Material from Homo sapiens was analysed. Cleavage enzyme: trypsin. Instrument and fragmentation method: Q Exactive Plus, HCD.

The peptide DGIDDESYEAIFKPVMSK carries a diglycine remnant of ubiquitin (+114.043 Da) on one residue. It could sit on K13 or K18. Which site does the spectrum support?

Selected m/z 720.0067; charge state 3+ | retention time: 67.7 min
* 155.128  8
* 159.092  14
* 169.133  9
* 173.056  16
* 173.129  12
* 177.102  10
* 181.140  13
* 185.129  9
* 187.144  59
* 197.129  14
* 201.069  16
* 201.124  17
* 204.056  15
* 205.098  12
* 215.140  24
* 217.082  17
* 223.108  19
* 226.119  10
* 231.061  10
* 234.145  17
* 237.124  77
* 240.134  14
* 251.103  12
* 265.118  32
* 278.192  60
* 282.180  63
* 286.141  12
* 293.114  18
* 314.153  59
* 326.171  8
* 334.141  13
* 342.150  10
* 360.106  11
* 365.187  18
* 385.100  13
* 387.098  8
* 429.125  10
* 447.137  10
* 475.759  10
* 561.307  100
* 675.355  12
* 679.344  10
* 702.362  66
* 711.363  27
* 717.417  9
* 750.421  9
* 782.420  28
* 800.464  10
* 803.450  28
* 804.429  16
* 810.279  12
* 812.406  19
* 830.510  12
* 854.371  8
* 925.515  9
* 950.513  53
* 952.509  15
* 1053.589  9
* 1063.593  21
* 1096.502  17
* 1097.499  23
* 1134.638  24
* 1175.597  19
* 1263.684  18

Ion evidence (y2 at 234.145, y3 at 365.187 and y5 at 561.307) fits K13, not K18. Answer: K13 (DGIDDESYEAIFK[GG]PVMSK).

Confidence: almost certain, 99%
Marked peaks:
mz,ion
173.06,b2
234.15,y2
286.14,b3
360.11,internal DDE
365.19,y3
447.14,internal DDES
475.76,y7++
561.31,y5
803.45,y6
950.51,y7
1063.59,y8
1134.64,y9
1263.68,y10